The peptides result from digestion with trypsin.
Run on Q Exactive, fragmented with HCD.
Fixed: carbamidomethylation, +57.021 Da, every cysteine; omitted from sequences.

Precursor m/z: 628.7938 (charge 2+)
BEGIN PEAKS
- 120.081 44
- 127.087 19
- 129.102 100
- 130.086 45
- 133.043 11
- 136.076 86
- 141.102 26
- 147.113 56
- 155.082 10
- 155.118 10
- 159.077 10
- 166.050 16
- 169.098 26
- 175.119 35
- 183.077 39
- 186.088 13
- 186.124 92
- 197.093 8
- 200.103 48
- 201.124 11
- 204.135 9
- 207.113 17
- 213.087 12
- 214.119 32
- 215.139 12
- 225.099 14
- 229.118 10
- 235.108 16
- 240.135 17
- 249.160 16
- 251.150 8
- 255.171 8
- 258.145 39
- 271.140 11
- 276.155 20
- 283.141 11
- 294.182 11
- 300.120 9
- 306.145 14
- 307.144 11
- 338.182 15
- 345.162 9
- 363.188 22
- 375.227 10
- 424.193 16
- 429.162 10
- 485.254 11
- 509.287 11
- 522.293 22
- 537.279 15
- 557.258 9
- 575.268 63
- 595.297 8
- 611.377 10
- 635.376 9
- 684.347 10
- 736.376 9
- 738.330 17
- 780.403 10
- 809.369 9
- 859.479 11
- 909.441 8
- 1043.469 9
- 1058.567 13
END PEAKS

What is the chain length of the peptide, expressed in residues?
It contains 11 residues.

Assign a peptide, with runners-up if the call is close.
NVSFAYPDSEK, 99%

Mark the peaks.
120.08 imm. F | 129.10 y1-H2O | 130.09 y1-NH3 | 136.08 imm. Y | 147.11 y1 | 186.12 a2 | 197.09 b2-NH3 | 207.11 int(SF-CO) | 213.09 int(PD) | 214.12 b2 | 235.11 int(SF) | 258.15 y2-H2O | 276.16 y2 | 283.14 b3-H2O | 300.12 int(PDS) | 306.15 int(SFA) | 363.19 y3 | 429.16 int(PDSE) | 557.26 y5-H2O | 575.27 y5 | 738.33 y6 | 809.37 y7 | 1043.47 y9

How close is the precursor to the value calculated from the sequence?
The error is +0.8 ppm, given a calculated m/z of 628.7933.

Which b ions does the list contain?
b2.

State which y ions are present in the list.
y1, y2, y3, y5, y6, y7 and y9.